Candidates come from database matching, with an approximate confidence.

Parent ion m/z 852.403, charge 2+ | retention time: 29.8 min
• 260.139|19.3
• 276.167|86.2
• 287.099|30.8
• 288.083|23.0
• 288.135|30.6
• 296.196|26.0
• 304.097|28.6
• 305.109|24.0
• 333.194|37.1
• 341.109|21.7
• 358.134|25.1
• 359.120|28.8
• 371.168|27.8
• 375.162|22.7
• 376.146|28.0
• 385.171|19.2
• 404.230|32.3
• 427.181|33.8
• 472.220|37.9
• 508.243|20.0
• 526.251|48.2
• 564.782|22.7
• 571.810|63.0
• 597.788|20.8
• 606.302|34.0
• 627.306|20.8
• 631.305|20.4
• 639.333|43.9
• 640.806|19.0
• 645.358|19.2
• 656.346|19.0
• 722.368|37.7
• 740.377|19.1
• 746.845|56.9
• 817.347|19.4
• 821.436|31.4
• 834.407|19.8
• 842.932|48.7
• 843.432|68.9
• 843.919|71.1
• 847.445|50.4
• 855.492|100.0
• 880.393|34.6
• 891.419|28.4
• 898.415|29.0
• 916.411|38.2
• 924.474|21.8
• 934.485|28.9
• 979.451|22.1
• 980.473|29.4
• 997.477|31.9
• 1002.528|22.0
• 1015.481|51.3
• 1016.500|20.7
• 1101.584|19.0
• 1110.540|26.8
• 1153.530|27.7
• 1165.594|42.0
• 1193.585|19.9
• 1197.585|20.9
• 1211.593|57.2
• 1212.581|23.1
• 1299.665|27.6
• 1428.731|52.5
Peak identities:
mz,ion
305.109,y3
376.146,y4
1002.528,y10
288.135,b2
817.347,b7
916.411,b8
1015.481,b9
287.099,y3-H2O
288.083,y3-NH3
358.134,y4-H2O
359.120,y4-NH3
1197.585,y12-NH3
371.168,b3-H2O
472.220,b4-H2O
898.415,b8-H2O
997.477,b9-H2O
1110.540,b10-H2O
1211.593,b11-H2O
260.139,a2
843.919,parent-NH3++
526.251,internal-PDDVV
Likeliest peptide: WTTTPDDVVLTVADNG - 85%
Mods: none
Bonds covered: 7 of 15
Precursor neutral mass: 1702.791 Da
Cleavage: one end was not made by the enzyme
Order not shown by the fragments: W1-T2, T3-D6, L10-V12, D14-G16

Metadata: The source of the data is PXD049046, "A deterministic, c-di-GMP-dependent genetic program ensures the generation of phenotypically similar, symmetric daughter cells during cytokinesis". Derived from Myxococcus xanthus. Experimental condition: material: cells; treatment: biotin 100 µM and cephalexin 35 µg/ml; time: 4 h; medium: 1% CTT liquid medium; extract: streptavidin enrichment of biotinylated proteins, on-bead tryptic digest. Digestion of the proteins employed trypsin. Fragmentation by HCD; spectra measured on Orbitrap Exploris 480.